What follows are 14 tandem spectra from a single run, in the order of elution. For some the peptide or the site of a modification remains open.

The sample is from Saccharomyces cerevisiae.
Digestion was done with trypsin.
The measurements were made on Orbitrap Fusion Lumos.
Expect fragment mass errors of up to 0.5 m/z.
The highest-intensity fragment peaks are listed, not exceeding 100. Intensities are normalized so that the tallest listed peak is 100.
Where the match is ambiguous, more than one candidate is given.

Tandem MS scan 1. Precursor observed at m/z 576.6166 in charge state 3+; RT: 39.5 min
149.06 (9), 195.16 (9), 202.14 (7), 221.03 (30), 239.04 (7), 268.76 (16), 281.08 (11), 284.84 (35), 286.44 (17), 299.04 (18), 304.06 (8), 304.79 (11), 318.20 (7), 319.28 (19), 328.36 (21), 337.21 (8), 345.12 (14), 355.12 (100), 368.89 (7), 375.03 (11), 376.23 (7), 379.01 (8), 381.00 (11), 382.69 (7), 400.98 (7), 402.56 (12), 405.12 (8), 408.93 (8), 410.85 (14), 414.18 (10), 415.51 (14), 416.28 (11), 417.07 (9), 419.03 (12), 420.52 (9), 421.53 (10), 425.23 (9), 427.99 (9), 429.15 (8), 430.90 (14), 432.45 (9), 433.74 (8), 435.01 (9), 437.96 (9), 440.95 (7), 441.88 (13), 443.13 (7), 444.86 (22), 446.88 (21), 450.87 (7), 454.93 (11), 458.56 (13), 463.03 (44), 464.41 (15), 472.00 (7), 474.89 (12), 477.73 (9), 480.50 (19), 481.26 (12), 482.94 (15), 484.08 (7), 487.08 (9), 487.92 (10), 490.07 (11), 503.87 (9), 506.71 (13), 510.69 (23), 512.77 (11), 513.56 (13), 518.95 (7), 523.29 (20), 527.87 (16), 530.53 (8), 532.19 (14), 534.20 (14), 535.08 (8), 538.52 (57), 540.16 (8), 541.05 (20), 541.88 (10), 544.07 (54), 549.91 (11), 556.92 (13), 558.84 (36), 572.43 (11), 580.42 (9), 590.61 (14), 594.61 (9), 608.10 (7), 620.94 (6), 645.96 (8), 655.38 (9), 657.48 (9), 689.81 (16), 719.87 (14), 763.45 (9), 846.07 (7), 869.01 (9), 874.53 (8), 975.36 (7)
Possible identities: no reliable match

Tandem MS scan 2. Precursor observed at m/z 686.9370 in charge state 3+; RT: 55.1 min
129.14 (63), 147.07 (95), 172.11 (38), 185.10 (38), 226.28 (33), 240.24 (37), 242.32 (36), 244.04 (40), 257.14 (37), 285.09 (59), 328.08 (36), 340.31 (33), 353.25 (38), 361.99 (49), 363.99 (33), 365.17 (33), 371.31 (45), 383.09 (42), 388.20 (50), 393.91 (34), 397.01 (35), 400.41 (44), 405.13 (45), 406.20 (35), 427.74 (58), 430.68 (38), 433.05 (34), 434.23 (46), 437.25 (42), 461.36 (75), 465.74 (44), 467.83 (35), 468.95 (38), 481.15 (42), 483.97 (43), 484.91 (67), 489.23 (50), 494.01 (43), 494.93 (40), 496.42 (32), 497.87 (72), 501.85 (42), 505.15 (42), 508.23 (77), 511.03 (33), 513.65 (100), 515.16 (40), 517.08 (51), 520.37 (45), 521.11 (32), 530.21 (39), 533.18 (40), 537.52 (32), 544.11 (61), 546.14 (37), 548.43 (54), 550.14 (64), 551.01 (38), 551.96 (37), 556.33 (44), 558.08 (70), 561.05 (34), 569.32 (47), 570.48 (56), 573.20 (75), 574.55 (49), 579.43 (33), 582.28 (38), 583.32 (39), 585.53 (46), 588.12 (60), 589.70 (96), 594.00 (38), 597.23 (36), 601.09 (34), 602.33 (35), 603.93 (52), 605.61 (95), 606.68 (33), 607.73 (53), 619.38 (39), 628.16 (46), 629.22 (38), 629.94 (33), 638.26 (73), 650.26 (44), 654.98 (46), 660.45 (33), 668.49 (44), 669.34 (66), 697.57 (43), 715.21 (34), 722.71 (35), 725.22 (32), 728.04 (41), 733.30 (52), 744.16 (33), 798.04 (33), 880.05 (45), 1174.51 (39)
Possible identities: none found

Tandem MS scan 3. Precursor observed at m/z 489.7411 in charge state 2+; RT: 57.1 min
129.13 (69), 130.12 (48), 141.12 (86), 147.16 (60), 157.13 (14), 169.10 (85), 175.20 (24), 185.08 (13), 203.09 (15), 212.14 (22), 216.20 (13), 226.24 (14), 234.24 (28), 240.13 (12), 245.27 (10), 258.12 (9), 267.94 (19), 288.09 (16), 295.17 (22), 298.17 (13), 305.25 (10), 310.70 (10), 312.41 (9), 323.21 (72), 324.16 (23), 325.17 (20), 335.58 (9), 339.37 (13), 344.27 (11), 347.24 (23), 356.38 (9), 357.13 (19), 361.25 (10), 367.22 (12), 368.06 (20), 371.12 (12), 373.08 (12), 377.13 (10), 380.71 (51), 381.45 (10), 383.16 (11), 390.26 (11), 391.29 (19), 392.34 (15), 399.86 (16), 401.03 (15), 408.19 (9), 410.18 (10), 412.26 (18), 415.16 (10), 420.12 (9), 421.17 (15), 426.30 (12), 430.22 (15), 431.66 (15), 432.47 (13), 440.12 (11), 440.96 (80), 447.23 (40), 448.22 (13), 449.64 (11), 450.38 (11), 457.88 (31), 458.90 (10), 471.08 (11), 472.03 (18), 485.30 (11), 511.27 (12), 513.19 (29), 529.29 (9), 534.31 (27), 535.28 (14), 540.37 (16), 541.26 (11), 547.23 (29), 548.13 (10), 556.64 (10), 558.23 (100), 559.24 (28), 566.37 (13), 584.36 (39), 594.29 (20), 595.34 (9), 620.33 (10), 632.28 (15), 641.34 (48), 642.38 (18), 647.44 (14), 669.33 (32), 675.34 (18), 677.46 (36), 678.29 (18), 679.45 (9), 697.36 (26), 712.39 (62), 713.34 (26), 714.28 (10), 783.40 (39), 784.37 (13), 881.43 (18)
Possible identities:
#1 PAAT(+79.97)PNLSK | 0.90
Modifications: phosphorylation on T4
Monoisotopic mass: 977.4583 Da
Explained intensity: 44%
Fragment ions: 129.13 is y1-H2O, 141.12 is a2, 147.16 is y1, 169.10 is b2, 212.14 is a3, 234.24 is y2, 240.13 is b3, 323.21 is b4-H3PO4, 347.24 is y3, 421.17 is b4, 440.96 is p-H3PO4^2, 534.31 is b6-H3PO4, 558.23 is y5, 559.24 is y5+i, 632.28 is b6, 641.34 is y6-H3PO4, 642.38 is y6-H3PO4+i, 647.44 is b7-H3PO4, 712.39 is y7-H3PO4, 713.34 is y7-H3PO4+i, 783.40 is y8-H3PO4, 784.37 is y8-H3PO4+i, 881.43 is y8

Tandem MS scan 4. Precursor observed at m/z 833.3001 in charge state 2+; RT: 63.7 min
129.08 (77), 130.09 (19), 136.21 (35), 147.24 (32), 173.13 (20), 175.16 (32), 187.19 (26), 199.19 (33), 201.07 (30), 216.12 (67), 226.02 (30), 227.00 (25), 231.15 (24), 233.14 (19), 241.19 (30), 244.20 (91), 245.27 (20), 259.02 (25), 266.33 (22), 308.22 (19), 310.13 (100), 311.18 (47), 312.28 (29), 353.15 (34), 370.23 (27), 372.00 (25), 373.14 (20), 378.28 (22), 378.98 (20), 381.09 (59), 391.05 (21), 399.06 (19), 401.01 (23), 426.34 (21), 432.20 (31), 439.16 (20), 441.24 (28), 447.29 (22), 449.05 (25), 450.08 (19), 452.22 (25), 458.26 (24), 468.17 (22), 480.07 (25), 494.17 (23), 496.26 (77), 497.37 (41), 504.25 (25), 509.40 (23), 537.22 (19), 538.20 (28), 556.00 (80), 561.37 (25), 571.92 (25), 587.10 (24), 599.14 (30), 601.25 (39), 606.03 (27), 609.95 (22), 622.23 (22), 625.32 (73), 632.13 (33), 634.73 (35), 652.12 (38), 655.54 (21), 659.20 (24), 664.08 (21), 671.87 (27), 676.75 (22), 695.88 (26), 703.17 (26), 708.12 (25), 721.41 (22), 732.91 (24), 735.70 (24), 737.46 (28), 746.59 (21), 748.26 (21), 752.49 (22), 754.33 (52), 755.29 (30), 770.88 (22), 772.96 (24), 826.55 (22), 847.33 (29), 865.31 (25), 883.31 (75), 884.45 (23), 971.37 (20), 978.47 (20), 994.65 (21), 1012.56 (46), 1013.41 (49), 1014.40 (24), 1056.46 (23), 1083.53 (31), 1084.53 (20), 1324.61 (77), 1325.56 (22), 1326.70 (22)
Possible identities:
#1 NEGS(+79.97)DAEEEEGEYK | 0.99
Modifications: phosphorylation on S4
Monoisotopic mass: 1664.5727 Da
Explained intensity: 33%
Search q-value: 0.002
Fragment ions: 129.08 is y1-H2O, 136.21 is Imm-Y, 147.24 is y1, 216.12 is a2, 226.02 is b2-H2O, 244.20 is b2, 310.13 is y2, 370.23 is b4-H3PO4, 439.16 is y3, 468.17 is b4, 496.26 is y4, 625.32 is y5, 754.33 is y6, 755.29 is y6+i, 883.31 is y7, 884.45 is y7+i, 1012.56 is y8, 1083.53 is y9, 1084.53 is y9+i, 1324.61 is y12-H3PO4, 1325.56 is y12-H3PO4+i

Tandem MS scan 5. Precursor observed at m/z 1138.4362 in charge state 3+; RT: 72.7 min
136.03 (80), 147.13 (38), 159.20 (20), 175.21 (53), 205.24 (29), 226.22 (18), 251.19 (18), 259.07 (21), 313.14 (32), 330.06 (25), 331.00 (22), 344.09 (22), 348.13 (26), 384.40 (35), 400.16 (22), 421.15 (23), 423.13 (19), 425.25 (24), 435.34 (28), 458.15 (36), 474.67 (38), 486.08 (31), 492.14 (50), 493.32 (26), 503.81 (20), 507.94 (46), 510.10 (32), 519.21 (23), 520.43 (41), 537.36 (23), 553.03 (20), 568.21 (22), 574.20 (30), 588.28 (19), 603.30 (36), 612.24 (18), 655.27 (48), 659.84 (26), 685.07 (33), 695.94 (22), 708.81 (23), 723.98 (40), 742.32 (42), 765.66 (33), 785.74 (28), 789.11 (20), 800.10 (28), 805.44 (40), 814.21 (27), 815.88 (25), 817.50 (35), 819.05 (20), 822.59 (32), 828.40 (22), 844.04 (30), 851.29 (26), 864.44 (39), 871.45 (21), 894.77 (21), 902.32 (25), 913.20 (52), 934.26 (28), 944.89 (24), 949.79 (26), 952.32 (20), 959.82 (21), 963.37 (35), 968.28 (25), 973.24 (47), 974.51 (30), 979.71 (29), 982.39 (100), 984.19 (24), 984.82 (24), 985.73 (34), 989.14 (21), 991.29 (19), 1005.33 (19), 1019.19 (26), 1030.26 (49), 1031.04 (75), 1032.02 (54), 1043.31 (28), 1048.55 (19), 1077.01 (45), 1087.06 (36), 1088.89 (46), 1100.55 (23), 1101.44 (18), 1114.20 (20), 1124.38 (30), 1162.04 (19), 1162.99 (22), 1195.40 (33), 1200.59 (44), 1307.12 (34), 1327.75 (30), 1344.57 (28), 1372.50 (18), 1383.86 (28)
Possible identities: no peptide assigned

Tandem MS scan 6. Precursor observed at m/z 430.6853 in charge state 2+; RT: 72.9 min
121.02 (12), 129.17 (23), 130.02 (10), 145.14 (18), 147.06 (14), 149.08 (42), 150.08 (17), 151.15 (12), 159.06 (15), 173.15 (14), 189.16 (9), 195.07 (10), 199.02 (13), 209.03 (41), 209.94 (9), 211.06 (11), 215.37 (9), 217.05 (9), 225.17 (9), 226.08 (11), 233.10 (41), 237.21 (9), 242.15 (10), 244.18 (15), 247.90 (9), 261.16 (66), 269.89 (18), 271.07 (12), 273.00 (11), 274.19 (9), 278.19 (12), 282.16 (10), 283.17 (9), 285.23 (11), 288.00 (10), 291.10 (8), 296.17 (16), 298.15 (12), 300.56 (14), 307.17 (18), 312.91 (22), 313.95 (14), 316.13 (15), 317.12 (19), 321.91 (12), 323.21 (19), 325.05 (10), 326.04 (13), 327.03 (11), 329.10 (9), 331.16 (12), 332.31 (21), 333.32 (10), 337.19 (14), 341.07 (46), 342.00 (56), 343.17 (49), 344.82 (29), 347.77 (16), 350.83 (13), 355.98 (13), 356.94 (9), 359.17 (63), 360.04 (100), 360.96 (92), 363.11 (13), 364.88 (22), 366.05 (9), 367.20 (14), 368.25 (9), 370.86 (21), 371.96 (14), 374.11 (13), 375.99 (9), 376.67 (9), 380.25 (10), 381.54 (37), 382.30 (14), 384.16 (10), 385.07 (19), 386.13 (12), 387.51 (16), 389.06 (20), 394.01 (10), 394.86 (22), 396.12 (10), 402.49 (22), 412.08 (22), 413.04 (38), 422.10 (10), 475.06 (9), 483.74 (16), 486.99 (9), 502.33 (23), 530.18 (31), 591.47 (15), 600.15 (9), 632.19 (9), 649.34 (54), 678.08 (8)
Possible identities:
#1 IFS(+79.97)GDNK | 0.90
Modifications: phosphorylation on S3
Monoisotopic mass: 859.3477 Da
Explained intensity: 12%
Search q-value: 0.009
Fragment ions: 147.06 is y1, 233.10 is a2, 261.16 is y2 or b2, 381.54 is p-H3PO4^2, 600.15 is y5 or b5, 649.34 is y6-H3PO4

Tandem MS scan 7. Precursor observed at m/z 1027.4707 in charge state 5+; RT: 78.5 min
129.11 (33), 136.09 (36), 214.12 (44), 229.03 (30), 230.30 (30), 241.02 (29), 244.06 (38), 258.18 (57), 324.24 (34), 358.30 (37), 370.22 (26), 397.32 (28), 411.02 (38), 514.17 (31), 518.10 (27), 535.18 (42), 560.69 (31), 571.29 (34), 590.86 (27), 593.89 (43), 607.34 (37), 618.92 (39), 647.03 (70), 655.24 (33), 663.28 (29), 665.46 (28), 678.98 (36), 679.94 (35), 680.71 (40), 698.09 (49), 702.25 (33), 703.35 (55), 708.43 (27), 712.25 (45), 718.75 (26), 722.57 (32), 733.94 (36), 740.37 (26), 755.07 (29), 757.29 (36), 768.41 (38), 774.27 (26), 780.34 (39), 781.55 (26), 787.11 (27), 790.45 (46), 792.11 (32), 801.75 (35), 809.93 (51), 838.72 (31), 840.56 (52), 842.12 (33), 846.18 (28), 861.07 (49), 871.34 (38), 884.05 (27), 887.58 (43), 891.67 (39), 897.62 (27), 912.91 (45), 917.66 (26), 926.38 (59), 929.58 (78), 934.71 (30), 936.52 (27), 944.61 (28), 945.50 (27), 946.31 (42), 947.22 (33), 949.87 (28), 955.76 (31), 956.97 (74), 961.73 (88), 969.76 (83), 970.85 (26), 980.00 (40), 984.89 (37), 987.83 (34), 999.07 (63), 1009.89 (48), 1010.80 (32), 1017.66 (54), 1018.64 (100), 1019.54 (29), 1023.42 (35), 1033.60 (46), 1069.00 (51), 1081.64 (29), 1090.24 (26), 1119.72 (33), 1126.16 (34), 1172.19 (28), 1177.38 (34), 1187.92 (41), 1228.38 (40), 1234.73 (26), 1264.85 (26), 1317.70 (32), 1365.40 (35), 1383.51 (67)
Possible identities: unidentified

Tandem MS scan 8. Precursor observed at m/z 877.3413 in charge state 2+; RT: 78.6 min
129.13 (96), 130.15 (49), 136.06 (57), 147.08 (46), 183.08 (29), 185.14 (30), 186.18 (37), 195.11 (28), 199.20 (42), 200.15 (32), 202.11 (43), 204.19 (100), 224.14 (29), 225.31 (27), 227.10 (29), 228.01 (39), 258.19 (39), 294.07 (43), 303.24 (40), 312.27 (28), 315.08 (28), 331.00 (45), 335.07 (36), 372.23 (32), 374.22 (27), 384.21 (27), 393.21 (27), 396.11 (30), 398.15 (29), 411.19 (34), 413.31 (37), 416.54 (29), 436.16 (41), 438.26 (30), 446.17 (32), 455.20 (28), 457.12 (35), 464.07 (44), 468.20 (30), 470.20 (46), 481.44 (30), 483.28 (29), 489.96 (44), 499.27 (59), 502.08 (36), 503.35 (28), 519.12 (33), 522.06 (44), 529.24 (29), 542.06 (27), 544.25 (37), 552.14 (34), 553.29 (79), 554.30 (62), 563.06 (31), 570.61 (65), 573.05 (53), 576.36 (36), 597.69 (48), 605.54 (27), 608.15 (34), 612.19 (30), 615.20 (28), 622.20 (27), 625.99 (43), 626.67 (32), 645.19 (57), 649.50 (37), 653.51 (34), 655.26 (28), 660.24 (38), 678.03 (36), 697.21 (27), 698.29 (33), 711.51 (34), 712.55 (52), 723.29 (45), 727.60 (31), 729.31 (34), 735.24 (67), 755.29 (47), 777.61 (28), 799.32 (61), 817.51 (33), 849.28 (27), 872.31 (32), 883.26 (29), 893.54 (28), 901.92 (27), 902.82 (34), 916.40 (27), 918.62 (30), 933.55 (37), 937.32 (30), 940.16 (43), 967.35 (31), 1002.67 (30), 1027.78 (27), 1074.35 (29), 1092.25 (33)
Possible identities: unassigned

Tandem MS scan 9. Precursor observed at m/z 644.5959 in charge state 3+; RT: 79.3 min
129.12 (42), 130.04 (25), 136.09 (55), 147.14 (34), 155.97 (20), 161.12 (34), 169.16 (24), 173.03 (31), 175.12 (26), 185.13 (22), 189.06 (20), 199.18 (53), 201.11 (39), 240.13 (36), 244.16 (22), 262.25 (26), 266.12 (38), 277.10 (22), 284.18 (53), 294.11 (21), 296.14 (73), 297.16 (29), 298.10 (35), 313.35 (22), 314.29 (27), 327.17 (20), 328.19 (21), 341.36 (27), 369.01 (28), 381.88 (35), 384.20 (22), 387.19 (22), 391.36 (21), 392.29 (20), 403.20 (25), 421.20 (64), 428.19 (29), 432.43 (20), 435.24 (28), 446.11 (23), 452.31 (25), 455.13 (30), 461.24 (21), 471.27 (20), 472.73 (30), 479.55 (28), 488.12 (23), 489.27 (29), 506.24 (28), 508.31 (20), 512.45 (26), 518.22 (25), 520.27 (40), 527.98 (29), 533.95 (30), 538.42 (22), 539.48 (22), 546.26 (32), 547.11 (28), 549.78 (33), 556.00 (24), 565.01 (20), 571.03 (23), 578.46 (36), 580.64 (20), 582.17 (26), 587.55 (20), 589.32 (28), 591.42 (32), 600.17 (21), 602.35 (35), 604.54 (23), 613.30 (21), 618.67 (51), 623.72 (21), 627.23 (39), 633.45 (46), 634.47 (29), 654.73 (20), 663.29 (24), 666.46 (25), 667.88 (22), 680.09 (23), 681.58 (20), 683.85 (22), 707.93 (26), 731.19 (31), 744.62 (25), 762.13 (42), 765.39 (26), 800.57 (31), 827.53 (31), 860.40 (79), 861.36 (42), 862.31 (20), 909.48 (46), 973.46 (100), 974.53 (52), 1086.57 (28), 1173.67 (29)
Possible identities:
#1 TS(+79.97)S(+79.97)ENTNEFEIVHHK | 0.40
#2 T(+79.97)S(+79.97)SENTNEFEIVHHK | 0.30
#3 T(+79.97)SS(+79.97)ENTNEFEIVHHK | 0.20
#4 TSS(+79.97)ENT(+79.97)NEFEIVHHK | 0.05
Too few site-determining ions to place the modification firmly.
Fragment ions under the best match: 129.12 is y1-H2O, 147.14 is y1, 266.12 is y2-H2O, 284.18 is y2, 381.88 is y6^2, 403.20 is y3-H2O, 421.20 is y3, 455.13 is y7^2, 520.27 is y4, 565.01 is b4, 627.23 is y10^2, 633.45 is y5, 762.13 is b6-H2O, 909.48 is y7

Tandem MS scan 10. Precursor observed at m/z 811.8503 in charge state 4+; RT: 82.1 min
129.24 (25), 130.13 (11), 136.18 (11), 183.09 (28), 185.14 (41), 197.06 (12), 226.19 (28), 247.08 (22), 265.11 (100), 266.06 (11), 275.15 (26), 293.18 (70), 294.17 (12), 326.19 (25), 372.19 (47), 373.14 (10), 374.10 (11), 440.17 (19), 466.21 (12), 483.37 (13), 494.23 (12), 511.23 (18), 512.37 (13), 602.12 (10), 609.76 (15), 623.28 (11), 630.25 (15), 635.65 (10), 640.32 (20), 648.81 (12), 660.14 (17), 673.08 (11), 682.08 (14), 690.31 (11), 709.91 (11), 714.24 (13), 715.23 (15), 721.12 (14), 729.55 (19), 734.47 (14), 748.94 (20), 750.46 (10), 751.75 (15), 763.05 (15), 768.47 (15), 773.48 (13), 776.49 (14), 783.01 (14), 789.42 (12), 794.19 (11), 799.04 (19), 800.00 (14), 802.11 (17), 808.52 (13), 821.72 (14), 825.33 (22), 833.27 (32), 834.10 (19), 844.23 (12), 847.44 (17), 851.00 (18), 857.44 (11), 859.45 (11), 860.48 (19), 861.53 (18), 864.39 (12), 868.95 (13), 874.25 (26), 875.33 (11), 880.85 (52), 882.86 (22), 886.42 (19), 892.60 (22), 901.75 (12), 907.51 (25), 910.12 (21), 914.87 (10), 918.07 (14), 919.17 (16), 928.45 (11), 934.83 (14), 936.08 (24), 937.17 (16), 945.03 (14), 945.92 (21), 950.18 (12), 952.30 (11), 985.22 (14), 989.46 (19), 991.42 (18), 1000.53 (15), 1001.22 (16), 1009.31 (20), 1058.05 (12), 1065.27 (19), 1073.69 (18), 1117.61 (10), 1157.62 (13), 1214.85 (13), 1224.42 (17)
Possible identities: no confident match

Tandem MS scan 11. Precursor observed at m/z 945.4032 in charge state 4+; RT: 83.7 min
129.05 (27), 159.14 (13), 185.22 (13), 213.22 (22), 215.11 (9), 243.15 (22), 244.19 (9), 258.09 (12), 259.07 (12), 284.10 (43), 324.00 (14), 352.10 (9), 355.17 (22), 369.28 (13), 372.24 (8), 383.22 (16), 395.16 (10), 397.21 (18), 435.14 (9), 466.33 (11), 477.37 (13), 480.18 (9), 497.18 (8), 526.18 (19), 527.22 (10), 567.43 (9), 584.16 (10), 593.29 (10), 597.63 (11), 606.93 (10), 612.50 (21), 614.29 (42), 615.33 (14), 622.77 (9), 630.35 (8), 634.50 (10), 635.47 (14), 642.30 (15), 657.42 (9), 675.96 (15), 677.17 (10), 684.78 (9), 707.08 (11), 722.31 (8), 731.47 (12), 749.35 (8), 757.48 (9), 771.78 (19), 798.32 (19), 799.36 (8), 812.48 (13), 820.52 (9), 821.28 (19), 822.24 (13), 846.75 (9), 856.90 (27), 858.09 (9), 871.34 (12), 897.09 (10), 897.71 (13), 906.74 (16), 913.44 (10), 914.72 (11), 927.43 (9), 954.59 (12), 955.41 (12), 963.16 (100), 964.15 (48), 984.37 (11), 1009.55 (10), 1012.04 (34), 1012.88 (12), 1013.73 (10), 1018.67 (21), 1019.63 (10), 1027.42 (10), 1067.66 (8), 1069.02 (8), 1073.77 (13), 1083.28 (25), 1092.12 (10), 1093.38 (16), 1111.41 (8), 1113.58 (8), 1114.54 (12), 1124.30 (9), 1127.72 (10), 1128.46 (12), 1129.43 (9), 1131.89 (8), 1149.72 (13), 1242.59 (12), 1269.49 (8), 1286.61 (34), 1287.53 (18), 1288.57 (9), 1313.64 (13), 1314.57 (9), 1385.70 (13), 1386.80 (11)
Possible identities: unknown

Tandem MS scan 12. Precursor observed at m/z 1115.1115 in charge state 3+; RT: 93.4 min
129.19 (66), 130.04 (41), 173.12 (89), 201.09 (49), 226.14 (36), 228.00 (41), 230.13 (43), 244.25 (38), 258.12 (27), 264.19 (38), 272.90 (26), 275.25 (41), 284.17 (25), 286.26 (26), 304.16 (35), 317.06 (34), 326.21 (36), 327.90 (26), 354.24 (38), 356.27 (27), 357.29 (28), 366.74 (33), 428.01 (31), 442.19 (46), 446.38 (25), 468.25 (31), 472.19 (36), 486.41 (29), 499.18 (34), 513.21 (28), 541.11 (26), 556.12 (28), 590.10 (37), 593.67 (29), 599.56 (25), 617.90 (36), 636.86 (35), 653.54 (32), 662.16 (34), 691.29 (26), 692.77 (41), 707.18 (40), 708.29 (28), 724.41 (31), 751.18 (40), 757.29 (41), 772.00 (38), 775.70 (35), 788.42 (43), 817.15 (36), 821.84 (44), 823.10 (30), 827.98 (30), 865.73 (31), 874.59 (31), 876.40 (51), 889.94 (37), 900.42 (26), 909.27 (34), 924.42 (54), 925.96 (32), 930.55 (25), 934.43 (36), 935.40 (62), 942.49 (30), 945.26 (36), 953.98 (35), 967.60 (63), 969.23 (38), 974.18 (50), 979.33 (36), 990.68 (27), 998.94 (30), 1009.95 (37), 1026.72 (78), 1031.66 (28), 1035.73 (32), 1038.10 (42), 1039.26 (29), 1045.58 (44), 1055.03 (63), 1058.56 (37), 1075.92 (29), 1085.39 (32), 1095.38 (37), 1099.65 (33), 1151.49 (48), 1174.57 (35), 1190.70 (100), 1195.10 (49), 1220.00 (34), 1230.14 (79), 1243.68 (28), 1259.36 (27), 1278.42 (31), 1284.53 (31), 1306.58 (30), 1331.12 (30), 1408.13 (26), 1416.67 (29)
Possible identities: no confident match

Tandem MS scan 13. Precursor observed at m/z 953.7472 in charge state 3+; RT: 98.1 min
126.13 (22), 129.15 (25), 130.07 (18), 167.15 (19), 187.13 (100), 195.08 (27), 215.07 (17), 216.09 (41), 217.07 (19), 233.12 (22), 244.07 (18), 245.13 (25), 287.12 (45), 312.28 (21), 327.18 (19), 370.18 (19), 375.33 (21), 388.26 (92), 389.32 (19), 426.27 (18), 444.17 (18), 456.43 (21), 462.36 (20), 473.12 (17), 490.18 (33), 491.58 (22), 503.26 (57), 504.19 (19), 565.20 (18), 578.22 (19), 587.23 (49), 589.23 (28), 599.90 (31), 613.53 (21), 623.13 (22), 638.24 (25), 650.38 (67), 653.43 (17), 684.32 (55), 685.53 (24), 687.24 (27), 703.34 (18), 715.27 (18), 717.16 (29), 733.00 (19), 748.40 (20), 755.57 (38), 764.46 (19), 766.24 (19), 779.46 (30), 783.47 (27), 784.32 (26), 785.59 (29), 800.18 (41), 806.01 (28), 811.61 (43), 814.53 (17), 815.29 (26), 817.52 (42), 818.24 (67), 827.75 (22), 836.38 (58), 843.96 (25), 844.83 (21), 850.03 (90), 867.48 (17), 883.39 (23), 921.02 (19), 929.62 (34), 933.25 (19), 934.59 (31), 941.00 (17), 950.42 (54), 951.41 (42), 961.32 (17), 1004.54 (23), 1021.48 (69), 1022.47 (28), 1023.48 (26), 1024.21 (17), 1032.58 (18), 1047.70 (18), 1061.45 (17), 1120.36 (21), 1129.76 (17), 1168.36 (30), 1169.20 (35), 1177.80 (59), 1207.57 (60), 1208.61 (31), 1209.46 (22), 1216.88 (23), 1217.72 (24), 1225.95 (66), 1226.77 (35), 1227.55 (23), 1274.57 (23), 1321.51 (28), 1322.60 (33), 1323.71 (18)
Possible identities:
#1 DVPPPYNDVKDEANGEANGEFDTAS(+79.97)K | 0.85
#2 DVPPPYNDVKDEANGEANGEFDT(+79.97)ASK | 0.10
Too few site-determining ions to place the modification firmly.
Modifications: phosphorylation on S25
Monoisotopic mass: 2858.1920 Da
Explained intensity: 39%
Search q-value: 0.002
Fragment ions under the best match: 129.15 is y1-H2O, 187.13 is a2, 215.07 is b2, 216.09 is y2-H3PO4, 287.12 is y3-H3PO4, 312.28 is b3, 388.26 is y4-H3PO4, 389.32 is y4-H3PO4+i, 503.26 is y5-H3PO4, 504.19 is y5-H3PO4+i, 650.38 is y6-H3PO4, 653.43 is y12^2, 748.40 is y6, 766.24 is b7-NH3, 779.46 is y7-H3PO4 or y21-H2O^3, 783.47 is b7, 836.38 is y8-H3PO4, 850.03 is y23^3 or y24-H3PO4^3, 934.59 is y8, 950.42 is y9-H3PO4, 1021.48 is y10-H3PO4, 1022.47 is y10-H3PO4+i, 1177.80 is y21^2, 1207.57 is y12-H3PO4, 1208.61 is y12-H3PO4+i, 1225.95 is y22^2, 1274.57 is y23^2

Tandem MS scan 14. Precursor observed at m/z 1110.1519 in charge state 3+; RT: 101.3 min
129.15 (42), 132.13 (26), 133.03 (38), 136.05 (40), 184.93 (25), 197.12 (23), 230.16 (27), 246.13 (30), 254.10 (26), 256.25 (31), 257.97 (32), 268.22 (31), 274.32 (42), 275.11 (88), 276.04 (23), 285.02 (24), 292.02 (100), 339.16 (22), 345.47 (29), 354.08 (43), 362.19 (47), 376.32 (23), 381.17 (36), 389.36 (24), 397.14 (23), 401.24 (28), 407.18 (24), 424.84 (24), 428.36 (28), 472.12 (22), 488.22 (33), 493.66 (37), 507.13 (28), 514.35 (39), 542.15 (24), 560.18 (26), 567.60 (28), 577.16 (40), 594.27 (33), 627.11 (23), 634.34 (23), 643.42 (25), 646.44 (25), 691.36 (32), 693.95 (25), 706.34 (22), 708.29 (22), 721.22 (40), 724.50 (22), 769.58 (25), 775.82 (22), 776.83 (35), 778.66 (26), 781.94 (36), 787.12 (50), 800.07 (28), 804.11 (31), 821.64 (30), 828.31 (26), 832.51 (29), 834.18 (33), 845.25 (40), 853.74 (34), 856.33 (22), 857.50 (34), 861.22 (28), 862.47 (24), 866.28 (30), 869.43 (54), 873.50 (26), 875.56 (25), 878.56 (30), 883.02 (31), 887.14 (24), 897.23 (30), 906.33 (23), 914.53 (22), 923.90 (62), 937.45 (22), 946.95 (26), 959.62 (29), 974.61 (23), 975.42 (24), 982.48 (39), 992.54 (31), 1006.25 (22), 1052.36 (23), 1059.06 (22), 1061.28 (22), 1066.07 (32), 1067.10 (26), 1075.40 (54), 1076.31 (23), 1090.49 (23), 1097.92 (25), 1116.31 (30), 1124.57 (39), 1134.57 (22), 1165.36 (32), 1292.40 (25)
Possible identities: no peptide assigned